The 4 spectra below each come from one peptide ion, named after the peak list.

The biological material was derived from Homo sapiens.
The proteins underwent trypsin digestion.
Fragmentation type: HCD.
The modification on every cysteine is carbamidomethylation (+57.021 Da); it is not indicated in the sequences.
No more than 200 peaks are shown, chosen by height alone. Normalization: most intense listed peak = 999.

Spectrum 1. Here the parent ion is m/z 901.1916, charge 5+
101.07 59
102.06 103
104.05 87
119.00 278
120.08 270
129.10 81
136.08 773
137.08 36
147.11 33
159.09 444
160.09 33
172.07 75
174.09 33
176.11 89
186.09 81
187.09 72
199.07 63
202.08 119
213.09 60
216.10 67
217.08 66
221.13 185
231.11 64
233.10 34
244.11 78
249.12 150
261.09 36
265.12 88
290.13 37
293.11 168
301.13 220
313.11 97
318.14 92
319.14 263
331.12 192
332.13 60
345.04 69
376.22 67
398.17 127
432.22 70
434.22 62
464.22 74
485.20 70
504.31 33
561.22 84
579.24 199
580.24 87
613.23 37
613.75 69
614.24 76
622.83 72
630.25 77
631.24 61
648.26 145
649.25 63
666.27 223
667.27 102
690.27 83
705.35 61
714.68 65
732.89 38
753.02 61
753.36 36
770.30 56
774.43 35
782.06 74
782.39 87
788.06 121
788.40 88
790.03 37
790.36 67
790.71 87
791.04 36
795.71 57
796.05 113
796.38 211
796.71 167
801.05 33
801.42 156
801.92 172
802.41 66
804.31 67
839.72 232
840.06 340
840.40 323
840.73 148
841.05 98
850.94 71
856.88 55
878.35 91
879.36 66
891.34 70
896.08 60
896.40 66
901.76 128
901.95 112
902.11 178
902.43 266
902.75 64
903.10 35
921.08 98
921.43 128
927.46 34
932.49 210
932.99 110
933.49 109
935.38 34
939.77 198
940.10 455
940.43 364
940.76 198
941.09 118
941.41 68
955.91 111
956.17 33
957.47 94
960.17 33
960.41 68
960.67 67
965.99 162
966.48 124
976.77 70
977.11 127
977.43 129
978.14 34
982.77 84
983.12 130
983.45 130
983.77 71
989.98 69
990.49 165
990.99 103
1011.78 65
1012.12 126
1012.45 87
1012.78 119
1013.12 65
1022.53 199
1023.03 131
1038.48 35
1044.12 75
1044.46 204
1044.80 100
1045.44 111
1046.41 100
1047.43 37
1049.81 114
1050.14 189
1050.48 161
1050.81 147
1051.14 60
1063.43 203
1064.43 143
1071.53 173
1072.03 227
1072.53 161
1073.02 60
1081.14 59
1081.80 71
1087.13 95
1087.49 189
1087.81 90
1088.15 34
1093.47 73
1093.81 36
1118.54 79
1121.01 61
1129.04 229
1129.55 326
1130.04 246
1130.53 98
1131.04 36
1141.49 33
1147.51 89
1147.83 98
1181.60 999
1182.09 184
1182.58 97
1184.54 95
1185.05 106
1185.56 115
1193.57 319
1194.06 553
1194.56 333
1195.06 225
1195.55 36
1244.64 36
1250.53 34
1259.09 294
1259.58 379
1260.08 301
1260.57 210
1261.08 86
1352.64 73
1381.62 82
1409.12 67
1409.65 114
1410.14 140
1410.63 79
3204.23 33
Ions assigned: 147.11 -> y(1)+ +K; 376.22 -> y(3)+ +TQ; 504.31 -> y(4)+ +K; 732.89 -> y(12)++; 801.42 -> y(13)++ +H; 850.94 -> y(14)++ +V; 932.49 -> y(15)++ +Y; 989.98 -> y(16)++ +D; 1071.53 -> y(17)++ +Y; 714.68 -> y(17)+++; 1129.04 -> y(18)++ +D; 753.02 -> y(18)+++; 1193.57 -> y(19)++ +E; 796.05 -> y(19)+++; 1259.09 -> y(20)++ +M; 839.72 -> y(20)+++; 1409.12 -> y(23)++ +GGW; 939.77 -> y(23)+++; 982.77 -> y(24)+++ +E; 1011.78 -> y(25)+++ +S; 1049.81 -> y(26)+++ +N; 249.12 -> b(2)+ +FT; 464.22 -> b(4)+ +SQ; 579.24 -> b(5)+ +D; 666.27 -> b(6)+ +S; 878.35 -> b(8)+ +PD; 935.38 -> b(9)+ +G; 1063.43 -> b(10)+ +Q; 129.10 -> y(1)-H2O+; 1184.54 -> y(19)-H2O++; 231.11 -> b(2)-H2O+; 318.14 -> b(3)-H2O+; 561.22 -> b(5)-H2O+; 648.26 -> b(6)-H2O+; 649.25 -> b(6)-NH3+; 1045.44 -> b(10)-H2O+; 1046.41 -> b(10)-NH3+; 221.13 -> a(2)+; 174.09 -> int. NS-CO; 186.09 -> int. GQ; 199.07 -> int. SE-H2O; 202.08 -> int. NS; 213.09 -> int. PD; 216.10 -> int. SQ; 217.08 -> int. SE; 233.10 -> int. ME-CO; 244.11 -> int. GW; 261.09 -> int. ME; 265.12 -> int. YE-CO; 293.11 -> int. YE; 301.13 -> int. GGW; 313.11 -> int. SQD-H2O; 331.12 -> int. SQD; 398.17 -> int. PDGQ; 690.27 -> int. PDGQYE; 101.07 -> Imm-Q; 102.06 -> Imm-E; 104.05 -> Imm-M; 120.08 -> Imm-F; 136.08 -> Imm-Y; 159.09 -> Imm-W; 137.08 -> Imm-Y iso1; 160.09 -> Imm-W iso1; 332.13 -> int. SQD iso1; 580.24 -> b(5)+ iso1; 667.27 -> b(6)+ iso1; 753.36 -> y(18)+++ iso1; 796.38 -> y(19)+++ iso1; 796.71 -> y(19)+++ iso2; 801.92 -> y(13)++ iso1; 802.41 -> y(13)++ iso2; 840.06 -> y(20)+++ iso1; 840.40 -> y(20)+++ iso2; 840.73 -> y(20)+++ iso3; 932.99 -> y(15)++ iso1; 933.49 -> y(15)++ iso2; 940.10 -> y(23)+++ iso1; 940.43 -> y(23)+++ iso2; 1012.12 -> y(25)+++ iso1; 1050.14 -> y(26)+++ iso1; 1050.48 -> y(26)+++ iso2; 1050.81 -> y(26)+++ iso3; 1064.43 -> b(10)+ iso1; 1072.03 -> y(17)++ iso1; 1072.53 -> y(17)++ iso2; 1129.55 -> y(18)++ iso1; 1130.04 -> y(18)++ iso2; 1259.58 -> y(20)++ iso1; 1260.08 -> y(20)++ iso2; 1260.57 -> y(20)++ iso3
ID: FTSQDSPDGQYENSEGGWMEDYDYVHLQGKEEFEKTQK
Assignment confidence: very strong, 99%
Lower-ranked matches: n/a
From protein: Breast cancer anti-estrogen resistance protein 1 (BCAR1, P56945)
Residues the ladder does not order: F1-T2, S3-Q4, P7-D8, Y11-E12, G16-W18, L27-E34, T36-Q37

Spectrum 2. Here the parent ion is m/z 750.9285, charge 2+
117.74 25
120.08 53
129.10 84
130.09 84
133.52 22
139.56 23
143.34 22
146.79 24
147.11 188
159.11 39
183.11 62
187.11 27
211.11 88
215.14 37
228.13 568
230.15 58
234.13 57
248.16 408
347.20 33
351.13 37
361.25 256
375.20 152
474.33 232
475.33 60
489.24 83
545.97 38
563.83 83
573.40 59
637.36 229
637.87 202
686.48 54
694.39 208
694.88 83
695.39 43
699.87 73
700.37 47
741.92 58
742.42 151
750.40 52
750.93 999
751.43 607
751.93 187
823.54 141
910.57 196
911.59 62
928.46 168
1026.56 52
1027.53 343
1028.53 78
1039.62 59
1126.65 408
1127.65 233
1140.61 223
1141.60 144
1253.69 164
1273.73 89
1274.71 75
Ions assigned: 147.11 -> y(1)+ +K; 248.16 -> y(2)+ +T; 361.25 -> y(3)+ +I; 474.33 -> y(4)+ +I; 573.40 -> y(5)+ +V; 686.48 -> y(6)+ +L; 823.54 -> y(7)+ +H; 910.57 -> y(8)+ +S; 1039.62 -> y(9)+ +E; 1126.65 -> y(10)+ +S; 563.83 -> y(10)++; 1273.73 -> y(11)+ +F; 637.36 -> y(11)++; 694.39 -> y(12)++ +N; 228.13 -> b(2)+ +LN; 375.20 -> b(3)+ +F; 928.46 -> b(8)+; 1027.53 -> b(9)+ +V; 1140.61 -> b(10)+ +I; 1253.69 -> b(11)+ +I; 129.10 -> y(1)-H2O+; 130.09 -> y(1)-NH3+; 230.15 -> y(2)-H2O+; 211.11 -> b(2)-NH3+; 741.92 -> parent-H2O++; 742.42 -> parent-NH3++; 750.93 -> parent++; 215.14 -> int. IT; 120.08 -> Imm-F; 475.33 -> y(4)+ iso1; 637.87 -> y(11)++ iso1; 694.88 -> y(12)++ iso1; 695.39 -> y(12)++ iso2; 751.43 -> parent++ iso1; 751.93 -> parent++ iso2; 1028.53 -> b(9)+ iso1; 1127.65 -> y(10)+ iso1; 1141.60 -> b(10)+ iso1
ID: LNFSESHLVIITK
Assignment confidence: very strong, 99%
Lower-ranked matches: n/a
From protein: Polypeptide N-acetylgalactosaminyltransferase 5 (GALNT5, Q7Z7M9)
Residues the ladder does not order: none

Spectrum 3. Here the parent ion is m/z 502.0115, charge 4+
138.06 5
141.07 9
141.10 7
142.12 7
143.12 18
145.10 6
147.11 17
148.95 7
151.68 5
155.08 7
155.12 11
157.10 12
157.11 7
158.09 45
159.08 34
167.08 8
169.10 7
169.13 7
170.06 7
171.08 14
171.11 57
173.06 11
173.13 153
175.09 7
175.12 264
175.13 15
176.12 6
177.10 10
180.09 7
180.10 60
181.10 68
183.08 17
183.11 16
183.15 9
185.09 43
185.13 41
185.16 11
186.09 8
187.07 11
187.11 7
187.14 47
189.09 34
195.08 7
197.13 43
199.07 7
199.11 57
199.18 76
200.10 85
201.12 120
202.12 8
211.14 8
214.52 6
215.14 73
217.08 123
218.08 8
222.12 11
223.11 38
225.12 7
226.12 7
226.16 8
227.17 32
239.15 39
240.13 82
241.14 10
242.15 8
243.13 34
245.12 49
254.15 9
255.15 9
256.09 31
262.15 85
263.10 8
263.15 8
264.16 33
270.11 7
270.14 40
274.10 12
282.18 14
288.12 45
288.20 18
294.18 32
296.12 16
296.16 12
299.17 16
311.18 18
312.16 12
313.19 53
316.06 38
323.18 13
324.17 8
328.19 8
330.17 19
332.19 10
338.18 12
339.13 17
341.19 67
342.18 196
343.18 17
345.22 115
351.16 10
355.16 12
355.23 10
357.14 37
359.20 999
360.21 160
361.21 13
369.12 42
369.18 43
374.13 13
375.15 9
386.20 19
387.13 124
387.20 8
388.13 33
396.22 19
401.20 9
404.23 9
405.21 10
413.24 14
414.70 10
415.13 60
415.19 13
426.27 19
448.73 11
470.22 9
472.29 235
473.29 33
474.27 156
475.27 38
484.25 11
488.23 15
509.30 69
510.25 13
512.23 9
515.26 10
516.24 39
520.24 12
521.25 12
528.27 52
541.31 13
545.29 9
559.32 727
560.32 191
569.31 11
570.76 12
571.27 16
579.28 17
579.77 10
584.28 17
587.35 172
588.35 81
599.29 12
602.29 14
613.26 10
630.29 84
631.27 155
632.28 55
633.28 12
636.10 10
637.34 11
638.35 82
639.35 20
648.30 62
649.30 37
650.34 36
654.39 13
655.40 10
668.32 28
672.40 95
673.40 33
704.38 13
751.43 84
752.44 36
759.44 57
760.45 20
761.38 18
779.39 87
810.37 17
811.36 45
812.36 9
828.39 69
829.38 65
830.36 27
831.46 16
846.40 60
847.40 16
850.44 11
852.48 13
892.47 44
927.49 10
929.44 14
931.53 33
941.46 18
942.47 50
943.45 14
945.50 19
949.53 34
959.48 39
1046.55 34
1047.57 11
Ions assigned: 175.12 -> y(1)+ +R; 262.15 -> y(2)+ +S; 359.20 -> y(3)+ +P; 180.10 -> y(3)++; 472.29 -> y(4)+ +L; 559.32 -> y(5)+ +S; 672.40 -> y(6)+ +L; 759.44 -> y(7)+ +S; 945.50 -> y(9)+ +DA; 1046.55 -> y(10)+ +T; 386.20 -> b(3)+ +QKE; 648.30 -> b(5)+ +FD; 846.40 -> b(7)+ +PT; 959.48 -> b(8)+ +I; 157.11 -> y(1)-H2O+; 158.09 -> y(1)-NH3+; 245.12 -> y(2)-NH3+; 341.19 -> y(3)-H2O+; 342.18 -> y(3)-NH3+; 541.31 -> y(5)-H2O+; 654.39 -> y(6)-H2O+; 328.19 -> y(6)-NH3++; 927.49 -> y(9)-H2O+; 239.15 -> b(2)-H2O+; 240.13 -> b(2)-NH3+; 369.18 -> b(3)-NH3+; 185.09 -> b(3)-NH3++; 515.26 -> b(4)-H2O+; 516.24 -> b(4)-NH3+; 630.29 -> b(5)-H2O+; 631.27 -> b(5)-NH3+; 828.39 -> b(7)-H2O+; 829.38 -> b(7)-NH3+; 414.70 -> b(7)-H2O++; 415.19 -> b(7)-NH3++; 579.28 -> b(10)-H2O++; 579.77 -> b(10)-NH3++; 141.07 -> int. AS-H2O; 159.08 -> int. AS; 171.11 -> int. PT-CO; 173.13 -> int. SL-CO; 181.10 -> int. PT-H2O; 183.11 -> int. SL-H2O; 183.15 -> int. LP-CO; 187.07 -> int. DA; 187.14 -> int. TI-CO; 189.09 -> int. TD-CO; 197.13 -> int. TI-H2O; 199.07 -> int. TD-H2O; 199.11 -> int. PT; 201.12 -> int. SL; 211.14 -> int. LP; 215.14 -> int. TI; 217.08 -> int. TD; 256.09 -> int. DAS-H2O; 263.10 -> int. FD; 270.11 -> int. TDA-H2O; 274.10 -> int. DAS; 288.12 -> int. TDA; 312.16 -> int. ITD-H2O; 330.17 -> int. ITD; 387.20 -> int. KEF-H2O; 405.21 -> int. KEF; 413.24 -> int. PTIT; 520.24 -> int. KEFD; 528.27 -> int. PTITD; 176.12 -> y(1)+ iso1; 218.08 -> int. TD iso1; 241.14 -> b(2)-NH3+ iso1; 263.15 -> y(2)+ iso1; 343.18 -> y(3)-NH3+ iso1; 360.21 -> y(3)+ iso1; 361.21 -> y(3)+ iso2; 473.29 -> y(4)+ iso1; 560.32 -> y(5)+ iso1; 632.28 -> b(5)-NH3+ iso1; 633.28 -> b(5)-NH3+ iso2; 649.30 -> b(5)+ iso1; 673.40 -> y(6)+ iso1; 760.45 -> y(7)+ iso1; 847.40 -> b(7)+ iso1
ID: QKEFDPTITDASLSLPSR
Assignment confidence: very strong, 99%
Lower-ranked matches: n/a
From protein: Caldesmon (CALD1, Q05682)
Residues the ladder does not order: Q1-E3, F4-D5, P6-T7, D10-A11

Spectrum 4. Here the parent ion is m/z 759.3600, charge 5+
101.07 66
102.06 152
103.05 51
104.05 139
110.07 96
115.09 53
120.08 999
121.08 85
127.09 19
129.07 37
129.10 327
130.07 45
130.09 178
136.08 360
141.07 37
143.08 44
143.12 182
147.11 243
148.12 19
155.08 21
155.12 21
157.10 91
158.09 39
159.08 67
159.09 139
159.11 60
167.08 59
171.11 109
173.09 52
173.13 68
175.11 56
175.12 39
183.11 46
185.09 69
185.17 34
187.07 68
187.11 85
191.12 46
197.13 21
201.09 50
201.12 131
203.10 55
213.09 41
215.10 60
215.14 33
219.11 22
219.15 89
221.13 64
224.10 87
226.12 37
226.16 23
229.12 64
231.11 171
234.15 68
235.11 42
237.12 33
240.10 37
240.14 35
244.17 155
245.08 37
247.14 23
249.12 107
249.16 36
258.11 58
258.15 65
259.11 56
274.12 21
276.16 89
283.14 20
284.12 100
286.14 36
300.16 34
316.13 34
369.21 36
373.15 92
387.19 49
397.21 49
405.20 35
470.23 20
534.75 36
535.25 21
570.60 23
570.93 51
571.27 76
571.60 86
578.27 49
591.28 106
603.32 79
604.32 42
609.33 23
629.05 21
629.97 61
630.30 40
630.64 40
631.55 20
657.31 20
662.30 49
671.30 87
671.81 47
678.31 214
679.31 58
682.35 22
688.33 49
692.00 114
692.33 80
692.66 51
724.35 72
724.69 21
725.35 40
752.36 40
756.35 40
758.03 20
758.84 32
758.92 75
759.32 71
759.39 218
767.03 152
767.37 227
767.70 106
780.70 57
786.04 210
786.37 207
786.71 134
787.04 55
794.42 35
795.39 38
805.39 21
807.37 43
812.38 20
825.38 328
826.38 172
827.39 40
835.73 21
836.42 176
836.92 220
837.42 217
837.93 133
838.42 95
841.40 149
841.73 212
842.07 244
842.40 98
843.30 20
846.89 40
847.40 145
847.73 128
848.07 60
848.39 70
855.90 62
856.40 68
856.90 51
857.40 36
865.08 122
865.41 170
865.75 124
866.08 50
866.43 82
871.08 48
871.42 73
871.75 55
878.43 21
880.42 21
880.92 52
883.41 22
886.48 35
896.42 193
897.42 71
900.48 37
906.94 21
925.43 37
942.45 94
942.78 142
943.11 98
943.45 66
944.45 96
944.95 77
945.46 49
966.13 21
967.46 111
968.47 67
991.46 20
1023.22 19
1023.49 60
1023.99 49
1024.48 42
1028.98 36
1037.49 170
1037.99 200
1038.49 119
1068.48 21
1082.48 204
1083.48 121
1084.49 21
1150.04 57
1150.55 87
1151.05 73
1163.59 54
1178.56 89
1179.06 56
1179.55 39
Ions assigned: 147.11 -> y(1)+ +K; 276.16 -> y(2)+ +E; 405.20 -> y(3)+ +E; 203.10 -> y(3)++; 591.28 -> y(4)+ +W; 678.31 -> y(5)+ +S; 825.38 -> y(6)+ +F; 896.42 -> y(7)+ +A; 967.46 -> y(8)+ +A; 1082.48 -> y(9)+ +D; 229.12 -> b(2)+ +LD; 688.33 -> b(6)+; 534.75 -> b(9)++ +GWH; 578.27 -> b(10)++ +S; 671.30 -> b(11)++ +W; 880.42 -> b(15)++; 944.45 -> b(16)++ +Q; 629.97 -> b(16)+++; 1037.49 -> b(17)++ +W; 692.00 -> b(17)+++; 724.35 -> b(18)+++ +P; 1150.04 -> b(19)++ +Q; 767.03 -> b(19)+++; 1178.56 -> b(20)++ +G; 786.04 -> b(20)+++; 847.40 -> b(22)+++ +PS; 871.08 -> b(23)+++ +A; 942.45 -> b(25)+++ +VD; 966.13 -> b(26)+++ +A; 129.10 -> y(1)-H2O+; 130.09 -> y(1)-NH3+; 258.15 -> y(2)-H2O+; 387.19 -> y(3)-H2O+; 807.37 -> y(6)-H2O+; 662.30 -> b(11)-H2O++; 1028.98 -> b(17)-NH3++; 201.12 -> a(2)+; 115.09 -> int. AA-CO; 127.09 -> int. GP-CO; 141.07 -> int. SA-H2O; 143.08 -> int. AA; 143.12 -> int. AV-CO; 155.08 -> int. GP; 157.10 -> int. PS-CO; 159.08 -> int. SA; 167.08 -> int. PS-H2O; 171.11 -> int. AV; 185.09 -> int. PS; 187.07 -> int. DA; 187.11 -> int. VD-CO; 191.12 -> int. AF-CO; 215.10 -> int. VD; 219.11 -> int. AF; 226.12 -> int. PQ; 235.11 -> int. FS; 258.11 -> int. DAA; 274.12 -> int. SW; 283.14 -> int. PQG; 286.14 -> int. AVD; 316.13 -> int. WE; 470.23 -> int. PSAVD; 101.07 -> Imm-Q; 102.06 -> Imm-E; 110.07 -> Imm-H; 120.08 -> Imm-F; 159.09 -> Imm-W; 121.08 -> Imm-F iso1; 148.12 -> y(1)+ iso1; 535.25 -> b(9)++ iso1; 630.30 -> b(16)+++ iso1; 630.64 -> b(16)+++ iso2; 671.81 -> b(11)++ iso1; 679.31 -> y(5)+ iso1; 692.33 -> b(17)+++ iso1; 692.66 -> b(17)+++ iso2; 724.69 -> b(18)+++ iso1; 767.37 -> b(19)+++ iso1; 767.70 -> b(19)+++ iso2; 786.37 -> b(20)+++ iso1; 786.71 -> b(20)+++ iso2; 787.04 -> b(20)+++ iso3; 826.38 -> y(6)+ iso1; 827.39 -> y(6)+ iso2; 847.73 -> b(22)+++ iso1; 848.07 -> b(22)+++ iso2; 871.42 -> b(23)+++ iso1; 871.75 -> b(23)+++ iso2; 880.92 -> b(15)++ iso1; 897.42 -> y(7)+ iso1; 942.78 -> b(25)+++ iso1; 943.11 -> b(25)+++ iso2; 943.45 -> b(25)+++ iso3; 944.95 -> b(16)++ iso1; 945.46 -> b(16)++ iso2; 968.47 -> y(8)+ iso1; 1037.99 -> b(17)++ iso1; 1038.49 -> b(17)++ iso2; 1083.48 -> y(9)+ iso1; 1084.49 -> y(9)+ iso2; 1150.55 -> b(19)++ iso1; 1151.05 -> b(19)++ iso2; 1179.06 -> b(20)++ iso1; 1179.55 -> b(20)++ iso2
ID: LDTSRDGWHSWPIAHQWPQGPSAVDAAFSWEEK with an M+1 precursor
Assignment confidence: strong, 90%
Lower-ranked matches: n/a
From protein: Hemopexin (HPX, P02790)
Residues the ladder does not order: L1-D2, T3-D6, G7-H9, P12-H15, P21-S22